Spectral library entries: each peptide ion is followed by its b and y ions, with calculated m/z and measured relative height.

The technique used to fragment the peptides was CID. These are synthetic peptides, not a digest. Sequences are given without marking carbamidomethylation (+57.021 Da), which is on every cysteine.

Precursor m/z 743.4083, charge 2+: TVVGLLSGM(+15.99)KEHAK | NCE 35
218.15|3 <y2>,300.19|3 <b3>,355.21|16 <y3>,357.21|7 <b4>,452.22|27 <y8^2>,470.30|12 <b5>,484.25|19 <y4>,508.76|4 <y9^2>
565.31|30 <y10^2>,566.31|5 <b11^2>,583.38|8 <b6>,593.82|33 <y11^2>,612.35|11 <y5>,634.84|54 <b12^2>,643.35|100 <y12^2>,670.36|59 <b13^2>
670.41|59 <b7>,692.88|4 <y13^2>,727.43|8 <b8>,759.38|7 <y6>,816.40|45 <y7>,874.47|5 <b9>,903.44|84 <y8>,1002.57|6 <b10>
1016.52|64 <y9>,1129.60|11 <y10>,1131.61|23 <b11>,1186.62|24 <y11>,1268.67|13 <b12>,1285.69|9 <y12>,1339.70|6 <b13>

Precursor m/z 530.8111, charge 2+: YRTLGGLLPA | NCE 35
187.11|41 <y2>,296.17|1 <b5^2>,300.19|6 <y3>,320.17|1 <b2>,381.22|1 <b7^2>,413.28|1 <y4>,421.22|1 <b3>,437.76|6 <b8^2>
449.28|1 <y9^2>,470.30|1 <y5>,486.29|9 <b9^2>,534.30|1 <b4>,591.32|1 <b5>,640.40|1 <y7>,648.35|1 <b6>,741.45|1 <y8>
761.43|9 <b7>,874.51|100 <b8>,897.55|1 <y9>,971.57|1 <b9>

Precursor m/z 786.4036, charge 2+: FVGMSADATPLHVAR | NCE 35
246.16|3 <y2>,247.14|2 <b2>,304.17|9 <b3>,345.22|6 <y3>,397.24|1 <y7^2>,432.76|1 <y8^2>,435.21|2 <b4>,482.28|12 <y4>
490.27|1 <y9^2>,522.24|2 <b5>,525.79|1 <y10^2>,569.30|6 <y11^2>,593.28|3 <b6>,595.37|2 <y5>,614.29|1 <b12^2>,634.82|6 <y12^2>
663.34|53 <y13^2>,663.83|53 <b13^2>,692.42|100 <y6>,699.35|1 <b14^2>,708.30|13 <b7>,712.87|8 <y14^2>,779.34|1 <b8>,793.47|29 <y7>
864.51|45 <y8>,880.39|8 <b9>,977.44|1 <b10>,979.53|41 <y9>,1050.57|28 <y10>,1090.52|2 <b11>,1137.60|46 <y11>,1227.58|8 <b12>
1268.64|2 <y12>,1325.66|14 <y13>,1326.65|16 <b13>,1397.69|6 <b14>,1424.73|1 <y14>

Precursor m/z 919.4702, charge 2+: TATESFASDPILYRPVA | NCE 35
274.14|1 <b3>,286.18|8 <y3>,403.18|3 <b4>,442.28|72 <y4>,490.21|4 <b5>,601.33|11 <y11^2>,605.34|72 <y5>,637.28|8 <b6>
708.32|12 <b7>,718.38|75 <y13^2>,718.42|75 <y6>,776.89|6 <b14^2>,782.90|2 <y14^2>,795.35|8 <b8>,825.41|3 <b15^2>,831.51|7 <y7>
833.43|13 <y15^2>,874.95|52 <b16^2>,910.38|13 <b9>,928.56|100 <y8>,1007.43|1 <b10>,1043.59|43 <y9>,1120.52|32 <b11>,1130.62|63 <y10>
1201.66|45 <y11>,1233.60|32 <b12>,1348.73|14 <y12>,1396.66|44 <b13>,1435.76|10 <y13>,1552.76|35 <b14>,1564.80|1 <y14>,1649.82|1 <b15>
1665.85|1 <y15>

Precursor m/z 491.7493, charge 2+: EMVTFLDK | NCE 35
147.11|3 <y1>,261.09|4 <b2>,262.14|28 <y2>,312.17|1 <y5^2>,360.16|3 <b3>,361.71|15 <y6^2>,375.22|46 <y3>,427.23|1 <y7^2>
461.21|1 <b4>,522.29|77 <y4>,608.27|1 <b5>,623.34|100 <y5>,721.36|1 <b6>,722.41|25 <y6>,836.39|1 <b7>,853.45|1 <y7>

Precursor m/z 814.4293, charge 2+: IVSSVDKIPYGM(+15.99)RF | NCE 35
300.19|1 <b3>,322.19|1 <y2>,365.21|1 <b7^2>,387.22|2 <b4>,450.23|2 <y7^2>,469.22|1 <y3>,470.28|1 <b9^2>,486.29|3 <b5>
514.27|2 <y8^2>,526.24|3 <y4>,580.32|1 <b11^2>,601.32|9 <b6>,621.32|2 <y10^2>,664.84|4 <y11^2>,689.31|4 <y5>,708.35|32 <y12^2>
729.41|11 <b7>,731.89|16 <b13^2>,757.89|8 <y13^2>,786.36|100 <y6>,842.50|62 <b8>,899.44|24 <y7>,939.55|1 <b9>,1027.54|20 <y8>
1102.61|2 <b10>,1142.57|16 <y9>,1241.63|2 <y10>,1306.67|1 <b12>,1328.67|1 <y11>,1415.70|4 <y12>,1514.77|1 <y13>

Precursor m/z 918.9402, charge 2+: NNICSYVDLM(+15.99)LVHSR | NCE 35
262.15|3 <y2>,342.18|19 <b3>,399.21|49 <y3>,436.24|2 <y7^2>,498.28|33 <y4>,502.21|10 <b4>,543.29|5 <y9^2>,589.24|7 <b5>
611.36|51 <y5>,668.34|3 <y11^2>,748.36|35 <y12^2>,752.30|10 <b6>,758.40|36 <y6>,788.37|21 <b13^2>,804.90|57 <y13^2>,851.37|16 <b7>
861.92|17 <y14^2>,871.48|100 <y7>,966.40|88 <b8>,986.51|71 <y8>,1079.48|16 <b9>,1085.58|51 <y9>,1226.52|9 <b10>,1248.64|28 <y10>
1335.67|54 <y11>,1339.60|7 <b11>,1438.67|19 <b12>,1495.70|62 <y12>,1575.73|13 <b13>,1608.79|4 <y13>,1662.76|7 <b14>,1722.83|1 <y14>